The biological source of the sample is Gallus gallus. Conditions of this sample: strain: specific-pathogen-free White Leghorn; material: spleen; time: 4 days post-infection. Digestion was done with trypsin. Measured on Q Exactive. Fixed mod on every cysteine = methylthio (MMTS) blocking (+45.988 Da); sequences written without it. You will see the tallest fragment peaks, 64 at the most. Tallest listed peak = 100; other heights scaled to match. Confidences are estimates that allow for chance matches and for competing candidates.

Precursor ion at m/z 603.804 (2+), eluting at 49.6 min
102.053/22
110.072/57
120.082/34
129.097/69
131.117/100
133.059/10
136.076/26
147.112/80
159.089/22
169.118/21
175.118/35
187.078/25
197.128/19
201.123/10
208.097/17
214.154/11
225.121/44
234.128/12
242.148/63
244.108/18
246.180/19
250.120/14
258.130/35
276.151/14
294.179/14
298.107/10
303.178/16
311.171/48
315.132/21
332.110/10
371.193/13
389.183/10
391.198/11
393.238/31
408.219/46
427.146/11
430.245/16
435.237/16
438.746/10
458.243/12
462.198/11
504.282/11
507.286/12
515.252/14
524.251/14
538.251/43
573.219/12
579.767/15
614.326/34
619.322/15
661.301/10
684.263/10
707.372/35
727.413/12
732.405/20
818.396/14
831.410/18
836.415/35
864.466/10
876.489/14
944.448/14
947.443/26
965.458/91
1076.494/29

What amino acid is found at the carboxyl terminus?
Lysine, symbol K.

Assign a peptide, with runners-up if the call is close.
LQEEGEQFVK (confidence 99%)

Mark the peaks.
  102.053 imm. E
  120.082 imm. F
  147.112 y1
  214.154 a2
  225.121 b2-NH3
  242.148 b2
  246.180 y2
  315.132 internal GEQ
  371.193 b3
  462.198 internal GEQF
  504.282 y4-NH3
  538.251 y9-H2O++
  707.372 y6
  818.396 y7-H2O
  836.415 y7
  947.443 y8-H2O
  965.458 y8
  1076.494 y9-NH3

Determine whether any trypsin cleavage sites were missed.
Zero.

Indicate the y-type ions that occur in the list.
y1, y2, y6, y7 and y8.

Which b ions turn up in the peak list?
b2 and b3.